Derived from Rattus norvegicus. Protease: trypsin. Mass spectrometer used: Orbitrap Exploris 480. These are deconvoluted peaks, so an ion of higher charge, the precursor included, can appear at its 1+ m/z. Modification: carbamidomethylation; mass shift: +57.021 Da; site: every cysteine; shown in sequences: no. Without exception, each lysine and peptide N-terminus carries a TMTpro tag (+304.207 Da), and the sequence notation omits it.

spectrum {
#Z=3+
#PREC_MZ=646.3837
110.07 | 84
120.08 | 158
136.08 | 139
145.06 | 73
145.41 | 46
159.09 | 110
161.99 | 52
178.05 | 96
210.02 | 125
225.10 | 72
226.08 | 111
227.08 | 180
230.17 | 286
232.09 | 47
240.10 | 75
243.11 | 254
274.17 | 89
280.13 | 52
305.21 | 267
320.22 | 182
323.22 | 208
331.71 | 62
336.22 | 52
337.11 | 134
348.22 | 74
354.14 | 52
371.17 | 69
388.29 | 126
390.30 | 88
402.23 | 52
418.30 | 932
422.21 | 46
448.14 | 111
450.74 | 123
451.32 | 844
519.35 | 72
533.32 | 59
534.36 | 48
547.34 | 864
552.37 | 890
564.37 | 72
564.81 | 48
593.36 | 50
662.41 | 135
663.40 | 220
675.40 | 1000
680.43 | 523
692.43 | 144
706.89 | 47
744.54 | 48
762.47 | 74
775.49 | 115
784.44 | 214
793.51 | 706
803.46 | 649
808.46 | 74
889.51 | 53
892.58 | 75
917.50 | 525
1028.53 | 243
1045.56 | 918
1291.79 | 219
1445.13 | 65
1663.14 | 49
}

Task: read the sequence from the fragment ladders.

The precursor m/z of 646.3837 at charge 3+ translates to a neutral mass of 1936.129 Da.

Reading the y ions from the C-terminus, with water plus a proton (19.018) as the start:
y1 451.32: +432.30 = K(+304.21)
y2 552.37: +101.05 = T
y3 680.43: +128.06 = Q
y4 793.51: +113.08 = L/I
y5 892.58: +99.07 = V
Step from the final y ion to the whole peptide (MH+): 1044.56 = a gap, not read here

b-ion series, N-terminus onward, starting at 1.007 (a proton):
b1 418.30: +417.29 = L/I with the terminal +304.21
b2 547.34: +129.04 = E
b3 675.40: +128.06 = Q
b4 803.46: +128.06 = Q
b5 917.50: +114.04 = N
b6 1045.56: +128.06 = Q

The spectrum matches LEQQNQVLQTK, whose calculated mass is 1936.124 Da. Caveat: nothing in these steps tells L from I.

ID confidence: very high
Interpreted peaks: [(243.11, "internal-QN"), (305.21, "intact tag"), (331.71, "y3-H2O 2+"), (371.17, "internal-QQN"), (390.30, "a1"), (418.30, "b1"), (451.32, "y1"), (519.35, "a2"), (534.36, "y2-H2O"), (547.34, "b2"), (552.37, "y2"), (662.41, "y3-H2O"), (663.40, "y3-NH3"), (675.40, "b3"), (680.43, "y3"), (775.49, "y4-H2O"), (793.51, "y4"), (803.46, "b4"), (892.58, "y5"), (917.50, "b5"), (1028.53, "b6-NH3"), (1045.56, "b6")]